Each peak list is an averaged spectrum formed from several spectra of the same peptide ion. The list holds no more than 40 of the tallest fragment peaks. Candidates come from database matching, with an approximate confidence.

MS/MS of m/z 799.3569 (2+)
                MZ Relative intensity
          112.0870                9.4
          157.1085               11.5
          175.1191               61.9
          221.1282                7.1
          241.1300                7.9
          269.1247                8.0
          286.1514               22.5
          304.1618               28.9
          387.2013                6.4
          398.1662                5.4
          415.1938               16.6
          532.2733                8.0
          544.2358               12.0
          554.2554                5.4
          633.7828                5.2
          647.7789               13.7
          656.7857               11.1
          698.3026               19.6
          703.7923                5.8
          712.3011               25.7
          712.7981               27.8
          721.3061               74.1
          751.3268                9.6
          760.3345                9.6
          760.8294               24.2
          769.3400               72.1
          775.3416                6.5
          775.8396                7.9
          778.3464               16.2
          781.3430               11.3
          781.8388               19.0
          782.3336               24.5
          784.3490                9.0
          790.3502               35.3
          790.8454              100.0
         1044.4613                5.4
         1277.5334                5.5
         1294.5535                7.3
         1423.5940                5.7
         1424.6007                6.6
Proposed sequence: REEESAAAAEVEER with a sodium ion in place of a proton (+21.982 Da); the site is not settled - 0.99
Protein match: DNA-binding protein H-NS (hns, P0ACF8) | Taxon: Escherichia coli
Assignments: 790.8454 [precursor-NH3++]; 721.3061 [y13++]; 175.1191 [y1]; 790.3502 [precursor-H2O++]; 304.1618 [y2]; 712.7981 [y13-NH3++]; 712.3011 [b13++]; 286.1514 [b2]; 415.1938 [b3]; 647.7789 [b12++]; 544.2358 [b4]; 157.1085 [y1-H2O]; 656.7857 [y12++]; 112.0870 [immonium R-NH3]; 269.1247 [b2-NH3]; 1294.5535 [b12]; 1424.6007 [b13 iso1]; 387.2013 [a3]; 703.7923 [b13-NH3++]; 1423.5940 [b13]; 1277.5334 [b12-NH3]; 398.1662 [b3-NH3]; 554.2554 [y4]; 1044.4613 [b10]

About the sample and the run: The sample was prepared from Escherichia coli. Fragmentation: HCD.